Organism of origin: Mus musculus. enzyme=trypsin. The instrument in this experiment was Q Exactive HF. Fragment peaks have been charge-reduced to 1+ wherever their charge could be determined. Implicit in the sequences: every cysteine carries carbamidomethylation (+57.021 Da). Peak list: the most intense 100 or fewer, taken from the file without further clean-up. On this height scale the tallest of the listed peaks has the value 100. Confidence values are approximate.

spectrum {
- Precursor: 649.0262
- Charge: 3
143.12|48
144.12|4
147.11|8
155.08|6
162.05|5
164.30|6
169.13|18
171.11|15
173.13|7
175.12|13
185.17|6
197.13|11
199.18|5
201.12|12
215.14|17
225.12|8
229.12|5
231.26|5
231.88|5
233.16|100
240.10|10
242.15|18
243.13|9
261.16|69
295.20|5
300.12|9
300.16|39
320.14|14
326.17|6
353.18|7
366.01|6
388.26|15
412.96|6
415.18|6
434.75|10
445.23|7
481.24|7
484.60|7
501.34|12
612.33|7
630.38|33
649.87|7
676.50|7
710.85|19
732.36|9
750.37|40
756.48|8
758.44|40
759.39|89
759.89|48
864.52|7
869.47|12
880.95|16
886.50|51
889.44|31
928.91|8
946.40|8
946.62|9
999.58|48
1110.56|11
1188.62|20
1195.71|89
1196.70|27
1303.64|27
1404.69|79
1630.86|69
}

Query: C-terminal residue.
K, lysine.

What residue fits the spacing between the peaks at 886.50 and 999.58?
The gap amounts to 113.08; the matching residue is leucine or isoleucine (L/I) at residue mass 113.08.

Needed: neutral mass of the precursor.
Mass (neutral) 1944.057 Da, computed as (m/z − 1.00728) × 3.

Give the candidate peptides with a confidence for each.
IFATSTEPVLQQELQLK
Estimated probability: 99%

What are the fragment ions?
y1 = 147.11 | PV-CO internal = 169.13 | PV internal = 197.13 | EL-CO internal = 215.14 | EL-H2O internal = 225.12 | a2 = 233.16 | LQ internal = 242.15 | EL internal = 243.13 | b2 = 261.16 | EPV internal = 326.17 | y3 = 388.26 | STEP internal = 415.18 | y7-H2O²⁺ = 434.75 | y4 = 501.34 | y5 = 630.38 | b7-H2O = 732.36 | b7 = 750.37 | y6 = 758.44 | y7-NH3 = 869.47 | y7 = 886.50 | y8 = 999.58 | y10 = 1195.71 | y10+i = 1196.70

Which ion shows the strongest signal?
The ion at m/z 233.16 is a2, corresponding to the first 2 residues (IF), charge 1+, minus CO.

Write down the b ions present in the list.
b2 and b7.